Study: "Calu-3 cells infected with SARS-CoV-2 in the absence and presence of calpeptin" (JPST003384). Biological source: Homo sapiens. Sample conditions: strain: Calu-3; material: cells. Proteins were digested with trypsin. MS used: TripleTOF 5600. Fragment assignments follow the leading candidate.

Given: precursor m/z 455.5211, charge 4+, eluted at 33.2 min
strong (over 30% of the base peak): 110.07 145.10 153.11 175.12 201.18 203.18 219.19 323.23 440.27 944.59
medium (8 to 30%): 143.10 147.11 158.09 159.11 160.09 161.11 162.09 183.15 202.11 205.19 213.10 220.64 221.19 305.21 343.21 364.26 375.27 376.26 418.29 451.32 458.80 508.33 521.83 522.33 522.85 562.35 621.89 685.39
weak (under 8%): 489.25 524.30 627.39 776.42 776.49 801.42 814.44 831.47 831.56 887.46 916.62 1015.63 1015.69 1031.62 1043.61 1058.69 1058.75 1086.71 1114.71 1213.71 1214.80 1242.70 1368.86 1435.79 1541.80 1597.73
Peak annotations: {"175.12": "y1 +R", "343.21": "y3 +PA", "440.27": "y4 +P", "220.64": "y4^2", "776.42": "y7 +AQH", "418.29": "b1 +[iTRAQ8plex]-L", "944.59": "b6", "522.33": "b7^2 +V", "1114.71": "b8 +A", "621.89": "b9^2 +Q", "1086.71": "a8", "110.07": "immonium H"}
Top candidate: [iTRAQ8plex]-LREAGLVAQHPPAR
Estimated confidence: very high, 99%
Alternatives: nothing close
PTMs: an iTRAQ 8-plex tag on the N-terminus
Monoisotopic mass: 1818.0531 Da
Precursor error: +1.2 ppm
Backbone bonds with an ion: 8 of 13
Source protein: Protein cholesin (CHLSN, Q9BRJ6)
Protein's organism: Homo sapiens
Measured neutral mass: 1818.055 Da
Stretches of unproven order: R2-L6, P12-A13